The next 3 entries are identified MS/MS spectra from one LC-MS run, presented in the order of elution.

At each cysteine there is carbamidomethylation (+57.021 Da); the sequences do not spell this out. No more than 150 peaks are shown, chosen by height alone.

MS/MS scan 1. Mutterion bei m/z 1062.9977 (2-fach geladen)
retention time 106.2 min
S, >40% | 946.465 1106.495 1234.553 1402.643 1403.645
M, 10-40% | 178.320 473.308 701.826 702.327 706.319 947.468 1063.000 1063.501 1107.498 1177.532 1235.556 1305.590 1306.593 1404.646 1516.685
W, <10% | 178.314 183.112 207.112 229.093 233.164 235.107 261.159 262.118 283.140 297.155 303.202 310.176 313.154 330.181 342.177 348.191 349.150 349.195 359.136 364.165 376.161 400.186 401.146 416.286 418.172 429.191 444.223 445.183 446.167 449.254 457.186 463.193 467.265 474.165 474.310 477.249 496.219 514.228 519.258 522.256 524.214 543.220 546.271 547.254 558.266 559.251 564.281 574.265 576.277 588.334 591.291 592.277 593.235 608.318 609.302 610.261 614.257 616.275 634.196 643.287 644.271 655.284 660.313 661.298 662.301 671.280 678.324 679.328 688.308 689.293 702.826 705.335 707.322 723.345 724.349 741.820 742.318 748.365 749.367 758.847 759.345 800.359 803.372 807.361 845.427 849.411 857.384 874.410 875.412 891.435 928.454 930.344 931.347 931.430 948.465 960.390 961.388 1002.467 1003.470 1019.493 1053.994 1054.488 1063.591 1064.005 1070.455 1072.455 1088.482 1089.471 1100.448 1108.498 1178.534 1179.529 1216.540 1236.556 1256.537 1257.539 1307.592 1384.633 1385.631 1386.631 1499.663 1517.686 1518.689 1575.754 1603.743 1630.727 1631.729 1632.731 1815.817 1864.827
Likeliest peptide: LFSFNNPAGACPTCDGLGVK (prob. 99%)
Modifications: only the fixed ones | Chemical formula: C92H141N25O29S2 | Calculated mass: 2123.9768 Da | Precursor error: +1.9 ppm | Bonds covered: 16 of 19 | Observed mass: 2123.981 Da
Assigned peaks:
y3: 303.202
y4: 416.286
y5: 473.308
y6: 588.334
y7: 748.365
y8: 849.411
y9: 946.465
y10: 1106.495
y11: 1177.532
y12: 1234.553
y13: 1305.590
y14: 1402.643
y14²⁺: 701.826
y15: 1516.685
y15²⁺: 758.847
y16: 1630.727
y18: 1864.827
b2: 261.159
b3: 348.191
b5: 609.302
b6: 723.345
b8: 891.435
b10: 1019.493
y9-H2O: 928.454
y10-H2O: 1088.482
y10-NH3: 1089.471
y12-H2O: 1216.540
y14-H2O: 1384.633
y15-NH3: 1499.663
y16-NH3²⁺: 807.361
b3-H2O: 330.181
b4-H2O: 477.249
b5-H2O: 591.291
b5-NH3: 592.277
b6-H2O: 705.335
b6-NH3: 706.319
b7-NH3: 803.372
b8-NH3: 874.410
b9-NH3: 931.430
b10-NH3: 1002.467
a2: 233.164
precursor-H2O²⁺: 1053.994
precursor²⁺: 1063.000
internal FS-CO: 207.112
internal NN: 229.093
internal FS: 235.107
internal FN: 262.118
internal NPA: 283.140
internal PAGA: 297.155
internal SFN: 349.150
internal CPT: 359.136
internal FNN: 376.161
internal CDGL: 446.167
internal PAGAC: 457.186
internal SFNN: 463.193
internal PTCD: 474.165
internal FSFN: 496.219
internal PTCDGL: 644.271
b3 isotope: 349.195
y5 isotope: 474.310
y14²⁺ isotope: 702.327
y14²⁺ 2nd isotope: 702.826
b6-NH3 isotope: 707.322
b6 isotope: 724.349
y7 isotope: 749.367
y15²⁺ isotope: 759.345
b8-NH3 isotope: 875.412
y9 isotope: 947.468
y9 2nd isotope: 948.465
b10-NH3 isotope: 1003.470
precursor-H2O²⁺ isotope: 1054.488
precursor²⁺ isotope: 1063.501
precursor²⁺ 2nd isotope: 1064.005
y10 isotope: 1107.498
y10 2nd isotope: 1108.498
y11 isotope: 1178.534
y11 2nd isotope: 1179.529
y12 isotope: 1235.556
y12 2nd isotope: 1236.556
y13 isotope: 1306.593
y13 2nd isotope: 1307.592
y14-H2O isotope: 1385.631
y14-H2O 2nd isotope: 1386.631
y14 isotope: 1403.645
y14 2nd isotope: 1404.646
y15 isotope: 1517.686
y15 2nd isotope: 1518.689
y16 isotope: 1631.729
y16 2nd isotope: 1632.731

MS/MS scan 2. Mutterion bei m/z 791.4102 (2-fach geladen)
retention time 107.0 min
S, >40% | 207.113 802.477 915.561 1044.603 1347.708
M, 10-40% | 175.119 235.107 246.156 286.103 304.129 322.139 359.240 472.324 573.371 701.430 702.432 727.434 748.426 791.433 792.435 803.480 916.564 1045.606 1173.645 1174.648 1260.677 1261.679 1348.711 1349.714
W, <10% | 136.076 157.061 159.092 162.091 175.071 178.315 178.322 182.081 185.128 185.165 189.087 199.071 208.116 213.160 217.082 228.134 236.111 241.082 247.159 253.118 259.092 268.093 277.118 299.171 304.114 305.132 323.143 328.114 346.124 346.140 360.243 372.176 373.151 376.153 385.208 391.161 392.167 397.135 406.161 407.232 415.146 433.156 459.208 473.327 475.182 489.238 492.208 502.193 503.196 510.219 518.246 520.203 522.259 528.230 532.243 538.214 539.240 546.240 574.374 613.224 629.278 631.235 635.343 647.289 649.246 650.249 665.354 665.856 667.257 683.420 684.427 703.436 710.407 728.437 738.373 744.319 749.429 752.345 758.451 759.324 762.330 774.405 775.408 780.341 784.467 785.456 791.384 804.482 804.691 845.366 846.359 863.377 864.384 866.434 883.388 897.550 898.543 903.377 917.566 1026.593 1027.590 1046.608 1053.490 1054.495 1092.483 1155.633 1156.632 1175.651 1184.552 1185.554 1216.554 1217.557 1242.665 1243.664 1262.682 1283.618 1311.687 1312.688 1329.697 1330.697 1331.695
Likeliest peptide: SFSSEELTQTLLAR (prob. 99%)
Modifications: none | Chemical formula: C68H112N18O25 | Calculated mass: 1580.8046 Da | Precursor error: +0.8 ppm | Bonds covered: 12 of 13 | Observed mass: 1580.806 Da
Assigned peaks:
y1: 175.119
y2: 246.156
y3: 359.240
y4: 472.324
y5: 573.371
y6: 701.430
y7: 802.477
y8: 915.561
y9: 1044.603
y10: 1173.645
y11: 1260.677
y12: 1347.708
b2: 235.107
b3: 322.139
b5: 538.214
b6: 667.257
b7: 780.341
y6-H2O: 683.420
y7-H2O: 784.467
y7-NH3: 785.456
y8-H2O: 897.550
y8-NH3: 898.543
y9-H2O: 1026.593
y10-H2O: 1155.633
y11-H2O: 1242.665
y12-H2O: 1329.697
y12-H2O²⁺: 665.354
b3-H2O: 304.129
b4-H2O: 391.161
b5-H2O: 520.203
b6-H2O: 649.246
b7-H2O: 762.330
b8-H2O: 863.377
b10-H2O: 1092.483
a2: 207.113
a5: 510.219
a7: 752.345
internal SS-H2O: 157.061
internal SS: 175.071
internal LA: 185.128
internal SE-CO: 189.087
internal SE-H2O: 199.071
internal SE: 217.082
internal EE-H2O: 241.082
internal EE: 259.092
internal SSE-H2O: 286.103
internal SSE: 304.114
internal SEE-H2O: 328.114
internal SEE: 346.124
internal EEL: 372.176
internal SSEE: 433.156
internal SEEL: 459.208
a2 isotope: 208.116
b2 isotope: 236.111
y2 isotope: 247.159
b3-H2O isotope: 305.132
b3 isotope: 323.143
y3 isotope: 360.243
b4-H2O isotope: 392.167
y4 isotope: 473.327
y5 isotope: 574.374
b6-H2O isotope: 650.249
y12-H2O²⁺ isotope: 665.856
y6 isotope: 702.432
y6 2nd isotope: 703.436
y7 isotope: 803.480
y7 2nd isotope: 804.482
b8-H2O isotope: 864.384
y8 isotope: 916.564
y8 2nd isotope: 917.566
y9-H2O isotope: 1027.590
y9 isotope: 1045.606
y9 2nd isotope: 1046.608
y10-H2O isotope: 1156.632
y10 isotope: 1174.648
y10 2nd isotope: 1175.651
y11-H2O isotope: 1243.664
y11 isotope: 1261.679
y11 2nd isotope: 1262.682
y12-H2O isotope: 1330.697
y12-H2O 2nd isotope: 1331.695
y12 isotope: 1348.711
y12 2nd isotope: 1349.714
Likely co-fragmented peptide: LGNFAHDTGEGSISPYHRENGGDLTWELGSGYFGCR (5+), giving y4 539.240, y6 759.324, y7 846.359, y8 903.377

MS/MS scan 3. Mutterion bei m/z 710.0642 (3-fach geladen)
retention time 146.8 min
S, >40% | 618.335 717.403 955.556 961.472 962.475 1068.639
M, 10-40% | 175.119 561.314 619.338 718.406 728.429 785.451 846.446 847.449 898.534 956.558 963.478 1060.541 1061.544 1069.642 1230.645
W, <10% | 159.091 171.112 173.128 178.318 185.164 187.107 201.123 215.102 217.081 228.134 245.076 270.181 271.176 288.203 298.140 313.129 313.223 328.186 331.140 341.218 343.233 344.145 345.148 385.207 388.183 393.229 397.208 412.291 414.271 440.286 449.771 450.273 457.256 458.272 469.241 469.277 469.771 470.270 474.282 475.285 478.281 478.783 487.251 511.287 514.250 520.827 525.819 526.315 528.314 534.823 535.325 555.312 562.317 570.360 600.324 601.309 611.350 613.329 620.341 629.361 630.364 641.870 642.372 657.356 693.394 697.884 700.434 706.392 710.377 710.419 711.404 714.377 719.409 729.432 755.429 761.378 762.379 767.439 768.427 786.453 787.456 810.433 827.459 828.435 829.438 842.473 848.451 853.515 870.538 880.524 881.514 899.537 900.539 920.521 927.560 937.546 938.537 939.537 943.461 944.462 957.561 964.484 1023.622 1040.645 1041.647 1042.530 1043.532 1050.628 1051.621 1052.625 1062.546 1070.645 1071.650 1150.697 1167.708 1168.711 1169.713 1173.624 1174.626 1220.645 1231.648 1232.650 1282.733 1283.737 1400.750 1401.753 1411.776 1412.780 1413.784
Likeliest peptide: KITANTVGLGLVDEVGSWLR (prob. 99%)
Modifications: none | Chemical formula: C95H158N26O29 | Calculated mass: 2127.1688 Da | Precursor error: +0.9 ppm | Bonds covered: 17 of 19 | Observed mass: 2127.171 Da
Assigned peaks:
y1: 175.119
y2: 288.203
y3: 474.282
y4: 561.314
y5: 618.335
y6: 717.403
y7: 846.446
y8: 961.472
y9: 1060.541
y10: 1173.624
y11: 1230.645
y13: 1400.750
b3: 343.233
b4: 414.271
b5: 528.314
b6: 629.361
b7: 728.429
b8: 785.451
b8²⁺: 393.229
b9: 898.534
b9²⁺: 449.771
b10: 955.556
b10²⁺: 478.281
b11: 1068.639
b11²⁺: 534.823
b12: 1167.708
b13: 1282.733
b13²⁺: 641.870
b14: 1411.776
b14²⁺: 706.392
y2-NH3: 271.176
y3-NH3: 457.256
y5-H2O: 600.324
y5-NH3: 601.309
y7-H2O: 828.435
y8-H2O: 943.461
y9-H2O: 1042.530
b5-NH3: 511.287
b6-H2O: 611.350
b8-H2O: 767.439
b8-NH3: 768.427
b9-H2O: 880.524
b9-NH3: 881.514
b10-H2O: 937.546
b10-NH3: 938.537
b10-H2O²⁺: 469.277
b10-NH3²⁺: 469.771
b11-H2O: 1050.628
b11-NH3: 1051.621
b11-H2O²⁺: 525.819
b11-NH3²⁺: 526.315
b14-NH3²⁺: 697.884
a7: 700.434
a9: 870.538
a10: 927.560
a11: 1040.645
internal GL: 171.112
internal TV-CO: 173.128
internal VD-CO: 187.107
internal TV: 201.123
internal VD: 215.102
internal DE-CO: 217.081
internal GLG: 228.134
internal DE: 245.076
internal VGL: 270.181
internal GSW-H2O: 313.129
internal LVD: 328.186
internal GSW: 331.140
internal GLGL: 341.218
internal VDE: 344.145
internal GLVD: 385.207
internal TANT: 388.183
immonium W: 159.091
internal VDE isotope: 345.148
b9²⁺ isotope: 450.273
b10-NH3²⁺ isotope: 470.270
y3 isotope: 475.285
b10²⁺ isotope: 478.783
b11²⁺ isotope: 535.325
y4 isotope: 562.317
y5 isotope: 619.338
y5 2nd isotope: 620.341
b6 isotope: 630.364
b13²⁺ isotope: 642.372
y6 isotope: 718.406
y6 2nd isotope: 719.409
b7 isotope: 729.432
b8 isotope: 786.453
b8 2nd isotope: 787.456
y7-H2O isotope: 829.438
y7 isotope: 847.449
y7 2nd isotope: 848.451
b9 isotope: 899.537
b9 2nd isotope: 900.539
b10-NH3 isotope: 939.537
y8-H2O isotope: 944.462
b10 isotope: 956.558
b10 2nd isotope: 957.561
y8 isotope: 962.475
y8 2nd isotope: 963.478
y8 3rd isotope: 964.484
a11 isotope: 1041.647
y9-H2O isotope: 1043.532
b11-NH3 isotope: 1052.625
y9 isotope: 1061.544
y9 2nd isotope: 1062.546
b11 isotope: 1069.642
b11 2nd isotope: 1070.645
b11 3rd isotope: 1071.650
b12 isotope: 1168.711
b12 2nd isotope: 1169.713
y10 isotope: 1174.626
y11 isotope: 1231.648
y11 2nd isotope: 1232.650
b13 isotope: 1283.737
y13 isotope: 1401.753
b14 isotope: 1412.780
b14 2nd isotope: 1413.784

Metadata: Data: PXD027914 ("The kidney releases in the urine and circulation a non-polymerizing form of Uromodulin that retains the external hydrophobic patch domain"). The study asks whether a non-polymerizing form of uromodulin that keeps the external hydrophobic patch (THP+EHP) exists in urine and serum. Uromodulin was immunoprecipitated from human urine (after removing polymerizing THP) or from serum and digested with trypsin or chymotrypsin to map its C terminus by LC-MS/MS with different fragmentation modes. Sample conditions: organism: Homo sapiens; method: Orbitrap Fusion Lumos, trypsin digest, EThcD. The digesting enzyme was trypsin. Fragmentation method: HCD.